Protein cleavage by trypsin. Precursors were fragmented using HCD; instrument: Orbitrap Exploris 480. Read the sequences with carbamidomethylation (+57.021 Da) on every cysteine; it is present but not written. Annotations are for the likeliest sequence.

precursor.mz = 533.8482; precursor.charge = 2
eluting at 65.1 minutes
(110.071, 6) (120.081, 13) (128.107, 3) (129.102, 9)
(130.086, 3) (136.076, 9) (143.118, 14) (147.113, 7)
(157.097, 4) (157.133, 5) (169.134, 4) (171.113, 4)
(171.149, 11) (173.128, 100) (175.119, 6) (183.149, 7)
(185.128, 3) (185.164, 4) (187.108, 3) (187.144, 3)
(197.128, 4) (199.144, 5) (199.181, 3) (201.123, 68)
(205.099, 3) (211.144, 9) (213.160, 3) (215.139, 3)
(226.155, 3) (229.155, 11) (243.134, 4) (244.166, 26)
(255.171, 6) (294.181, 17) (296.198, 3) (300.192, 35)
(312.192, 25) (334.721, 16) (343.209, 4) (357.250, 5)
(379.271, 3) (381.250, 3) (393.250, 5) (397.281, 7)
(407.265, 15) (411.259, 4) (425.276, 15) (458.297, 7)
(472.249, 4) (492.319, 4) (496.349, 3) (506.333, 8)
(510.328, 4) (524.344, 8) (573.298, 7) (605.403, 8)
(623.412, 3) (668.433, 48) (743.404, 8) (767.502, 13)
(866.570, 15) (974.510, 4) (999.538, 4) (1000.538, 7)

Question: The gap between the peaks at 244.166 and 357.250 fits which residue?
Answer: The spacing comes out at 113.084. That corresponds to leucine or isoleucine (L/I), residue mass 113.084.

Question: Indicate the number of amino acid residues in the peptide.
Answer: 10 amino acid residues.

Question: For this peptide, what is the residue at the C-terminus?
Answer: K (lysine).

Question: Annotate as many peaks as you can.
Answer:
- y(1), 147.113
- y(2), 244.166
- y(3), 357.250
- y(4), 458.297
- y(6), 668.433
- y(6)^2, 334.721
- y(7), 767.502
- y(8), 866.570
- b(2), 201.123
- b(3), 300.192
- y(1)-H2O, 129.102
- y(1)-NH3, 130.086
- y(2)-H2O, 226.155
- y(8)-NH3^2, 425.276
- b(4)-H2O, 381.250
- a(2), 173.128
- int VP-CO, 169.134
- int VV-CO, 171.149
- int PI-CO, 183.149
- int IV-CO, 185.164
- int IT-CO, 187.144
- int VP, 197.128
- int VV, 199.144
- int PI, 211.144
- int IV, 213.160
- int IT, 215.139
- int PIT-H2O, 294.181
- int VVP, 296.198
- int PIT, 312.192
- int VPIT, 411.259

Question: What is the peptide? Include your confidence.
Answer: SIVVPITIPK [99%]
Another precursor seems to contribute: VGDEIEIVGLTEAPR, 3+, precursor 533.29. Ions: b(2) 157.097, y(1) 175.119, y(3) 343.209, y(4) 472.249, y(5) 573.298, y(7) 743.404